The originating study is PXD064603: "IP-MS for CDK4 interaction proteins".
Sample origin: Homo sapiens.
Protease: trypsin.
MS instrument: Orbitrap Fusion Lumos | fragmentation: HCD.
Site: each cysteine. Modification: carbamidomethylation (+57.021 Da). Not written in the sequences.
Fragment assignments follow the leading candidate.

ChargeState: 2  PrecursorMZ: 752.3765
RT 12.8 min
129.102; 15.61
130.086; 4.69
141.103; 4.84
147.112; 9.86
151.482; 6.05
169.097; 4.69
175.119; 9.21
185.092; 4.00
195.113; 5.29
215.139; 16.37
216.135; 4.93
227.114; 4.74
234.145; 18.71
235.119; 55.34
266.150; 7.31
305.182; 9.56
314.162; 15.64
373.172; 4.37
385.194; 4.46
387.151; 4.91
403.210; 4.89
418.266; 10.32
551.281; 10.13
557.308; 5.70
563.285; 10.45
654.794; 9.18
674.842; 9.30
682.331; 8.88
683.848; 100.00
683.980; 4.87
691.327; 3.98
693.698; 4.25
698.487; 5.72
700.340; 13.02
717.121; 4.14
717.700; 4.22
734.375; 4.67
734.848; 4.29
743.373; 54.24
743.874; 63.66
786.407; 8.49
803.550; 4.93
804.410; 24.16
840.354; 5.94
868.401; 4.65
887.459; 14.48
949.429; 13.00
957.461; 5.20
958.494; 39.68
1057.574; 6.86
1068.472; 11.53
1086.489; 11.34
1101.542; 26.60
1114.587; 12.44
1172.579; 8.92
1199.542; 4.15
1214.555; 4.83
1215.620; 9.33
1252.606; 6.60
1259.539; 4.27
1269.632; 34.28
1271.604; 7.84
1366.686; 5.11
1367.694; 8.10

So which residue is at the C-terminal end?
K = lysine.

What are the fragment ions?
147.112 [y1 +K] | 234.145 [y2 +S] | 305.182 [y3 +A] | 418.266 [y4 +L] | 804.410 [y8] | 1101.542 [y11 +PAE] | 551.281 [y11^2] | 1172.579 [y12 +A] | 1269.632 [y13 +P] | 1366.686 [y14 +P] | 683.848 [y14^2] | 235.119 [b2 +HP] | 403.210 [b4 +PA] | 700.340 [b7 +PAE] | 1086.489 [b11] | 129.102 [y1-H2O] | 130.086 [y1-NH3] | 216.135 [y2-H2O] | 786.407 [y8-H2O] | 674.842 [y14-H2O^2] | 314.162 [b3-H2O] | 385.194 [b4-H2O] | 682.331 [b7-H2O] | 1068.472 [b11-H2O] | 1252.606 [b13-H2O] | 743.373 [prec-H2O^2] | 141.103 [int PA-CO] | 169.097 [int PA] | 185.092 [int PS] | 195.113 [int PP] | 266.150 [int PPA] | 387.151 [int PSSD] | 563.285 [int PPAPAE] | 743.874 [prec-H2O^2 M+1] | 1367.694 [y14 M+1]

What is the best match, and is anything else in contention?
HPPAPAEPSSDLASK
Confidence in the match: 99%

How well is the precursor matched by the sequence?
The m/z should be 752.3755 in theory, so the error is +1.3 ppm.

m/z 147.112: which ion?
It is y1 at m/z 147.112: the last residue (K), charge 1+.